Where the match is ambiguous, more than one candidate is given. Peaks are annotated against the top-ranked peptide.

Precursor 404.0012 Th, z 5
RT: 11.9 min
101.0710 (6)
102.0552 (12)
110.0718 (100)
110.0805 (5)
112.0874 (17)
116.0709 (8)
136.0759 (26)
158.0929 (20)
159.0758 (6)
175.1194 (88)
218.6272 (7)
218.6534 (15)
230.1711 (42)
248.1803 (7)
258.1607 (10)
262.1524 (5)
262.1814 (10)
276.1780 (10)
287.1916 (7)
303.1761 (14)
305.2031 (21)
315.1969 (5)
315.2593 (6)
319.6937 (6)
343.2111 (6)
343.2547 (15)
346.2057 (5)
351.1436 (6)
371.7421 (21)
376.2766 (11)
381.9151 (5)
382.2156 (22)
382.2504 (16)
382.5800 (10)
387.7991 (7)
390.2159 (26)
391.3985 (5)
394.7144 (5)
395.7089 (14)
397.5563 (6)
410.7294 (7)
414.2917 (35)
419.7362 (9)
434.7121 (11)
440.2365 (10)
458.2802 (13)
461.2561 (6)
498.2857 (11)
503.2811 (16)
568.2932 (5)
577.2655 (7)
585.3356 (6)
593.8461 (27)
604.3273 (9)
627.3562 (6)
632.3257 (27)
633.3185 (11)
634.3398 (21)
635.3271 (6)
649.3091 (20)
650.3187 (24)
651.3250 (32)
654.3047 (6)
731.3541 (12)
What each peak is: 175.1194 = y1 +R, 303.1761 = y2 +Q, 440.2365 = y3 +H, 568.2932 = y4 +Q, 731.3541 = y5 +Y, 434.7121 = y6++ +H, 343.2547 = b1 +[+229.1629]-L, 414.2917 = b2 +A, 276.1780 = b3++ +H, 319.6937 = b4++ +S, 419.7362 = b6++ +AE, 158.0929 = y1-NH3, 346.2057 = b5-H2O++, 410.7294 = b6-H2O++, 315.2593 = a1, 101.0710 = immonium Q, 102.0552 = immonium E, 110.0718 = immonium H, 112.0874 = immonium R-NH3, 136.0759 = immonium Y, 230.1711 = whole tag
Possible identities:
1. [+229.1629]-LAHSAEM[+15.9949]YHYQHQR | secure, 99%
Formula: C85[13C]4H131N26[15N]O25S | Precursor mass error: +3.0 ppm | Matched intensity: 47% | Backbone bonds with an ion: 11 of 13 | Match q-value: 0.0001 | Observed mass: 2014.970 Da

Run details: The sample derives from Rattus norvegicus. Experimental condition: material: adenohypophysis; multiplexed conditions: negative control and GnRH (gonadorelin) treated. For digestion, trypsin was used. Fragment spectra were generated by HCD and measured on Q Exactive HF.